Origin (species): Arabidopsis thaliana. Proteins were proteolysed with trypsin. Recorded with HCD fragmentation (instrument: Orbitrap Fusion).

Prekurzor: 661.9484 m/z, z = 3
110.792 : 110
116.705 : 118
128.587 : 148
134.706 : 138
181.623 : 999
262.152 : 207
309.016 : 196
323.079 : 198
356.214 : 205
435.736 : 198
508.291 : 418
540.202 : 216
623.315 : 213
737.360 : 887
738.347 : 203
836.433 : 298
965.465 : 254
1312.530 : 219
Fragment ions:
262.152	y2 +SR
508.291	y4 +FV
623.315	y5 +D
737.360	y6 +N
836.433	y7 +V
965.465	y8 +E
540.202	b6-NH3
Likeliest peptide: QDGQAGMSDEEVNDFVSR, 0.90
Precursor error: -2.1 ppm; Share of listed intensity explained: 48%; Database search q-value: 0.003; Residues whose order the peaks leave open: Q1-E10, F15-V16, S17-R18